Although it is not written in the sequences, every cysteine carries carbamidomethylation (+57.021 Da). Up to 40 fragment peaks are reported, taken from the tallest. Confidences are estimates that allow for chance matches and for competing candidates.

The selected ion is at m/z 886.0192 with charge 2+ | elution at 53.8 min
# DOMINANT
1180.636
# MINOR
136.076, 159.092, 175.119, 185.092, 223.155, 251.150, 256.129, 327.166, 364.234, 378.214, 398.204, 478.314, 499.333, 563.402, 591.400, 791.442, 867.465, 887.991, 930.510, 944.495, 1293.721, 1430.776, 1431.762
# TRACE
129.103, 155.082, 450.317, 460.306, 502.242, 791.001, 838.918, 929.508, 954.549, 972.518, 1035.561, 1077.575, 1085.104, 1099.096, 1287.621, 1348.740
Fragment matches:
1180.64  y10
251.15  internal LH
591.40  b5
1293.72  y11
364.23  internal LHI
563.40  a5
478.31  b4
223.16  internal LH-28
175.12  y1
136.08  immonium Y
1430.78  y12
450.32  a4
954.55  y8
460.31  b4-18
Candidate: KVLHIPEFYVGSILR, 90%
Chemical formula: C85H135N21O20
Calculated mass: 1770.0192 Da
Error: +2.6 ppm
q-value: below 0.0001
Neutral mass: 1770.024 Da

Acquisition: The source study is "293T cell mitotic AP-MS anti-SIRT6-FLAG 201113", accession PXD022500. Species: Homo sapiens. The study asks how SIRT6 and the anaphase-promoting complex (APC/C) regulate each other during mitosis. HEK293T cells stably expressing FLAG-tagged SIRT6 or an empty vector were arrested in mitosis with paclitaxel, and anti-FLAG immunoprecipitates were analysed by affinity purification mass spectrometry to find SIRT6 interaction partners. Proteins were digested with trypsin. Acquired on Q Exactive HF with HCD.